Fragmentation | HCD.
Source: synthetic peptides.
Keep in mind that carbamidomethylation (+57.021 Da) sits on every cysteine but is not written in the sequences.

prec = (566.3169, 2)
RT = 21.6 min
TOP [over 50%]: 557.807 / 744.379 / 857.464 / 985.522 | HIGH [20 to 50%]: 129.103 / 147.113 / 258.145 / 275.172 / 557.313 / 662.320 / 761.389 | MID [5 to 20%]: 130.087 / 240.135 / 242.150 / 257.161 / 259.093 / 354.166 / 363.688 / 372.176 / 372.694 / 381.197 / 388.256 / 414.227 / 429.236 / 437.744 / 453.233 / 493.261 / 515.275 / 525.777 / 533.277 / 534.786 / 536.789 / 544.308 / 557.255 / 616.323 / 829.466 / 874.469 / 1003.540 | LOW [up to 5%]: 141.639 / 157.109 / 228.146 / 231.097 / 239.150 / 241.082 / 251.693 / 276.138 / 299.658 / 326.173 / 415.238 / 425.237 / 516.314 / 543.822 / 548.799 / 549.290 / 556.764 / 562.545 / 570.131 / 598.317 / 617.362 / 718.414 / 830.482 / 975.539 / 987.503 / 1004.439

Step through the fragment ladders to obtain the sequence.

A precursor at m/z 566.3169 with charge 2+ means a neutral mass of 1130.619 Da.

The y series goes from the C-terminus, and its starting value is water plus a proton (19.018):
y1 147.113: +128.095 = K
y2 275.172: +128.059 = Q
y3 388.256: +113.084 = L/I
y4 516.314: +128.058 = Q
y5 617.362: +101.048 = T
y6 718.414: +101.052 = T
From: last y ion; to: whole peptide (MH+); difference: 413.21 = a stretch of undetermined residues

Take a proton (1.007) as the start and read the b series from the N-terminus:
b2 228.146: +227.139 = a gap consistent with A + R, or L/I + N, or Q + V
b3 414.227: +186.081 = W
b4 515.275: +101.048 = T
b5 616.323: +101.048 = T
b6 744.379: +128.056 = Q
b7 857.464: +113.085 = L/I
b8 985.522: +128.058 = Q
MH+ less water exceeds the last b ion by 128.09, corresponding to K

From these steps alone: <227.139>WTTQLQK. L = Leu or Ile.

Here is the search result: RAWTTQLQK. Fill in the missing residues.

227.139 Da is RA, whose residues add up to 227.138.
Calculated mass 1130.620 Da; observed 1130.619 Da.

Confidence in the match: 99%
Fragment assignments:
parent-NH3++ 557.807
b7 857.464
b6 744.379
b8 985.522
y1-H2O 129.103
y1 147.113
y2 275.172
parent-H2O++ 557.313
y2-NH3 258.145
b7++ 429.236
y3 388.256
y2-H2O 257.161
b6-H2O++ 363.688
b5 616.323
a7 829.466
y1-NH3 130.087
b6++ 372.694
int(QL) 242.150
b4 515.275
b8++ 493.261
b3 414.227
y4 516.314
y5 617.362
y6 718.414
b2 228.146
b5-H2O++ 299.658